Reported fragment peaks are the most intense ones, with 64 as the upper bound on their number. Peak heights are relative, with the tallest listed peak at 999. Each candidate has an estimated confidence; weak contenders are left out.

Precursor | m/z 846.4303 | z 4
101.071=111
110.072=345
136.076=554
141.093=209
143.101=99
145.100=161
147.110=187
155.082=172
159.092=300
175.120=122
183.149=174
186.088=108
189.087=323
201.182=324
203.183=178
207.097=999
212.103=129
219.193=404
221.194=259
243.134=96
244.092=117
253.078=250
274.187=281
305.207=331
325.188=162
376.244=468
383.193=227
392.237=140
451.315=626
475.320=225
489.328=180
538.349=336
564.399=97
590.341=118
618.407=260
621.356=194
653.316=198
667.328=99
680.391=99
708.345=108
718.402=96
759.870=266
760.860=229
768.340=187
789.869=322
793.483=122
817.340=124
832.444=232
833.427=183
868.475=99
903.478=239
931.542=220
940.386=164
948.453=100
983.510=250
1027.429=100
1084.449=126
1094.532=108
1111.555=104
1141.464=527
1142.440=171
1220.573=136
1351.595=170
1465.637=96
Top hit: (+304.21)-AVDQDN(+0.98)SGQINALELSQALQNGSWSK(+304.21) (65%); or (+304.21)-AVDQDNSGQINALELSQALQN(+0.98)GSWSK(+304.21) (25%)
These differ only in where the modification sits.
From protein: Peflin (C7M84_015689, A0A423SQ53) | Species: Penaeus vannamei
Labelled peaks, taking the likeliest candidate: 101.071 [imm(Q)], 159.092 [imm(W)], 376.244 [b1], 451.315 [y1], 475.320 [b2], 538.349 [y2], 590.341 [b3], 718.402 [b4], 833.427 [b5], 868.475 [y5], 948.453 [b6], 1220.573 [b9]

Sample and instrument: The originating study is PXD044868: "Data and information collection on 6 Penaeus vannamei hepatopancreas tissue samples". This one is from Penaeus vannamei. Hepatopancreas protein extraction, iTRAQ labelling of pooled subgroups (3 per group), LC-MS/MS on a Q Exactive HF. For digestion, trypsin was used. The mass spectrometer used for acquisition was Q Exactive HF.